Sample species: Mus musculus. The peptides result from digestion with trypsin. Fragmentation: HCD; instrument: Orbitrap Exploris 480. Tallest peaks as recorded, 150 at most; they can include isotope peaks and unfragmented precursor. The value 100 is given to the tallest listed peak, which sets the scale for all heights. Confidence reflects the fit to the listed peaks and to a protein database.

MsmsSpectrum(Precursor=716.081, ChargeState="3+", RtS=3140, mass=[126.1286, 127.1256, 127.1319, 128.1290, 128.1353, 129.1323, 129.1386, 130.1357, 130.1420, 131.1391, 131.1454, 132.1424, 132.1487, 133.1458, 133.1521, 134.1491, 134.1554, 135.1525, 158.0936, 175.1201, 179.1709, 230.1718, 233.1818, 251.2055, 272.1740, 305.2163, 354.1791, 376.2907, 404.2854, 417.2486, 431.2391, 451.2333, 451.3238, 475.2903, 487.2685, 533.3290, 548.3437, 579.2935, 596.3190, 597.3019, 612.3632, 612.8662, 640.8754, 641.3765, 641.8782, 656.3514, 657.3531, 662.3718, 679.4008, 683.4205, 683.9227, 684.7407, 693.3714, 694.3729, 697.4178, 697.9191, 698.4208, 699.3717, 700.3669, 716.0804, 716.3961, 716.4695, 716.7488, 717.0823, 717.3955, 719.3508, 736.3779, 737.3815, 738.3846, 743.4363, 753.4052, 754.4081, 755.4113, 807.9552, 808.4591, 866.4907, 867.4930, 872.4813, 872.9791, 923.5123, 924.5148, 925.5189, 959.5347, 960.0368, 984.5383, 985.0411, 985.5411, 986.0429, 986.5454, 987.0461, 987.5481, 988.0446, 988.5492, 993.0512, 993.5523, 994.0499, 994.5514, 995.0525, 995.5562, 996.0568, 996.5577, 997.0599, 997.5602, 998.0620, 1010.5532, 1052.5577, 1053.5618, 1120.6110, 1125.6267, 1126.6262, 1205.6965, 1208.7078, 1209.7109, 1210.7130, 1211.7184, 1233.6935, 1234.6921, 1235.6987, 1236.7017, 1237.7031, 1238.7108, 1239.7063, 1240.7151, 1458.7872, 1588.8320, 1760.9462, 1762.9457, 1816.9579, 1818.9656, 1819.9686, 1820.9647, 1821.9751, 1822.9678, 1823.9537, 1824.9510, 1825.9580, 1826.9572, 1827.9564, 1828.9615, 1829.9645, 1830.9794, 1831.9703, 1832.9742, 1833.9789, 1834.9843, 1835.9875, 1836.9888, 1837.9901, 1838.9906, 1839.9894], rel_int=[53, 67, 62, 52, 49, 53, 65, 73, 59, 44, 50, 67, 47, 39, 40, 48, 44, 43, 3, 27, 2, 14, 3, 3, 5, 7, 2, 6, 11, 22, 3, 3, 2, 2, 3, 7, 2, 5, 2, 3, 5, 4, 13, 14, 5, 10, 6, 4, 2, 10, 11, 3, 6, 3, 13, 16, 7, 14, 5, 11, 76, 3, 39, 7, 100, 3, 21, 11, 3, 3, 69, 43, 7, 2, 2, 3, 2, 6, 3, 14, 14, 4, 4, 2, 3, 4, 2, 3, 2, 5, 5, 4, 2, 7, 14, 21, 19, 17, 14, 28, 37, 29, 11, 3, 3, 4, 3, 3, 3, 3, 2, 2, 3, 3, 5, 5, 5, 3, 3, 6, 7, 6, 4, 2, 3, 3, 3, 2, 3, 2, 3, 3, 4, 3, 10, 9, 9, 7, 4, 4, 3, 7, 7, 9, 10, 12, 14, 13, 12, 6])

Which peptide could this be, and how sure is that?
* [+304.2071]-VEEK[+304.2071]EGIPPQQQR (prob. 99%)

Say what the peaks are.
175.1201: y1 | 431.2391: y3 | 656.3514: y5 | 753.4052: y6 | 866.4907: y7 | 923.5123: y8 | 1052.5577: y9 | 404.2854: b1 | 533.3290: b2 | 662.3718: b3 | 612.3632: b5++ | 640.8754: b6++ | 697.4178: b7++ | 158.0936: y1-NH3 | 736.3779: y6-NH3 | 376.2907: a1 | 716.0804: precursor+++ | 354.1791: internal PQQ | 451.2333: internal PPQQ | 579.2935: internal PPQQQ | 305.2163: cleaved tag | 126.1286: reporter | 127.1256: reporter | 127.1319: reporter | 128.1290: reporter | 128.1353: reporter | 129.1323: reporter | 129.1386: reporter | 130.1357: reporter | 130.1420: reporter | 131.1391: reporter | 131.1454: reporter | 132.1424: reporter | 132.1487: reporter | 133.1458: reporter | 133.1521: reporter | 134.1491: reporter | 134.1554: reporter | 135.1525: reporter | 612.8662: b5++ 13C | 641.3765: b6++ 13C | 641.8782: b6++ 13C2 | 657.3531: y5 13C | 697.9191: b7++ 13C | 698.4208: b7++ 13C2 | 737.3815: y6-NH3 13C | 738.3846: y6-NH3 13C2 | 754.4081: y6 13C | 755.4113: y6 13C2 | 867.4930: y7 13C | 924.5148: y8 13C | 925.5189: y8 13C2 | 1053.5618: y9 13C